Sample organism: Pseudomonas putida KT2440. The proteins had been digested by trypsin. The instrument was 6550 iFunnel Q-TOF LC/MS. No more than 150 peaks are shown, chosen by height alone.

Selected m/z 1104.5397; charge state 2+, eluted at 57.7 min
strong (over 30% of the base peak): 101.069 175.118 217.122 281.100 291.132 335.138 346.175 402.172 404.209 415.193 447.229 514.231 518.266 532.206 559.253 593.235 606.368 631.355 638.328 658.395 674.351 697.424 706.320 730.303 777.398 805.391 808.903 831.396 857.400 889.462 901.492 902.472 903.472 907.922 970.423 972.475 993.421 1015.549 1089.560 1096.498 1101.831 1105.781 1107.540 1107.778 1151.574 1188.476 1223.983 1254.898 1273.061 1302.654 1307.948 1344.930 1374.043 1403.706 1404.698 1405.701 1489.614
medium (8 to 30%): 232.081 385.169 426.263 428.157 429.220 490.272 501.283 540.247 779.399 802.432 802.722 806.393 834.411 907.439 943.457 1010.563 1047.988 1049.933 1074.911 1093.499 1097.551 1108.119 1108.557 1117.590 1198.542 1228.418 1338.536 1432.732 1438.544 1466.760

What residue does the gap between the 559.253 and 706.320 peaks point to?
That is a gap of 147.067, so it matches phenylalanine (F) (residue mass 147.068).

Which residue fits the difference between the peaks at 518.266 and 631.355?
The spacing of 113.089 matches leucine or isoleucine (L/I), whose residue mass is 113.084.

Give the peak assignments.
y1 175.118, y4 447.229, y5 518.266, y6 631.355, y9 902.472, y10 1015.549, y13 1302.654, y14 1403.706, y17 2+ 889.462, b5 559.253, b6 706.320, b7 805.391, y4-H2O 429.220, a7 777.398, b7 M+1 806.393, y9 M+1 903.472, y14 M+1 1404.698, y14 M+2 1405.701

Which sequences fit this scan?
LMGEQFVTGETIAEALANASR (high, 99%)